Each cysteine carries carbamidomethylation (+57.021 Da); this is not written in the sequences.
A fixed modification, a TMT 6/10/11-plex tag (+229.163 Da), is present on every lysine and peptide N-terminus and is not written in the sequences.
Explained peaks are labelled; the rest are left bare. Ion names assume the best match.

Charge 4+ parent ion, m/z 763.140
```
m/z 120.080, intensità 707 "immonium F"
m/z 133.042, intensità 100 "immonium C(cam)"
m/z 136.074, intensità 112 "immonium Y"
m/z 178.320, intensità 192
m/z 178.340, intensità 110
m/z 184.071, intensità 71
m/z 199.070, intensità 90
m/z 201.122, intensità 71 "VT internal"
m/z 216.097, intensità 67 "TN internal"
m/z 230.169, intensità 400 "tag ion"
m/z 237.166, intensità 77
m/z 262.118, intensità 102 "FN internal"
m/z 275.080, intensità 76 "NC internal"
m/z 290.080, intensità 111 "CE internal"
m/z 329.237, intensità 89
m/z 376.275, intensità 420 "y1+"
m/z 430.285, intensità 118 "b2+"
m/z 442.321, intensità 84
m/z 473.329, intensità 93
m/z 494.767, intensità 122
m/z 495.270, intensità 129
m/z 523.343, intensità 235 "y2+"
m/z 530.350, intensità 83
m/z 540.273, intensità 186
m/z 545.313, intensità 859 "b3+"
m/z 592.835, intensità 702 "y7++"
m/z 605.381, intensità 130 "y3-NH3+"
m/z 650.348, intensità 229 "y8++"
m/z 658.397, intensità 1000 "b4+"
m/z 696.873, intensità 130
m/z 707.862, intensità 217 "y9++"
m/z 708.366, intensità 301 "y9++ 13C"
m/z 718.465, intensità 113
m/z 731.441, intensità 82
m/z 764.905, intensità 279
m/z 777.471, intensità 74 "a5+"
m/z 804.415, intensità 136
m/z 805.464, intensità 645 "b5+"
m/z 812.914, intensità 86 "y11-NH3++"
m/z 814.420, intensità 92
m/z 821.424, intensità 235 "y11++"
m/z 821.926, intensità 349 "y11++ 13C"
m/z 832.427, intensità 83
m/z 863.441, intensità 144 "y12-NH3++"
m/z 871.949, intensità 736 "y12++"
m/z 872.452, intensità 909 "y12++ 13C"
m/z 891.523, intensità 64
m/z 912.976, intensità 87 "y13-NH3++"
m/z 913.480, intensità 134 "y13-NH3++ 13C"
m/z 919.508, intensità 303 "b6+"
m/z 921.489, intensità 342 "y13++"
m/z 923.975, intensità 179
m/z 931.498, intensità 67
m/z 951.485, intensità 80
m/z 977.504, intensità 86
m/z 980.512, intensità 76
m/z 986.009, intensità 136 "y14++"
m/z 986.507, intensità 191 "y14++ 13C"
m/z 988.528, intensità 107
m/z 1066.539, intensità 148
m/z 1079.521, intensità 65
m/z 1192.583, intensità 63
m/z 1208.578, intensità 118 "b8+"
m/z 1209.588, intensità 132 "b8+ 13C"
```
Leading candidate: SLDLFNCEVTNLN(deam)DYRENVFK
Conf.: high, 95%
Formula: C129[13C]8H211N31[15N]2O43S
Monoisotopic mass: 3048.5268 Da
Bonds covered: 14 of 20
From protein: Acidic leucine-rich nuclear phosphoprotein 32 family member A (ANP32A, P39687)
Species: Homo sapiens
Observed mass: 3048.531 Da

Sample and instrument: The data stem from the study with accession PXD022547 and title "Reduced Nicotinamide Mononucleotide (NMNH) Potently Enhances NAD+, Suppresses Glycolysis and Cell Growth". Organism(s): Homo sapiens. Recorded for this sample: material: cultured cells. The proteins were cleaved with trypsin. Spectra were acquired by HCD fragmentation; the instrument was Orbitrap Fusion Lumos.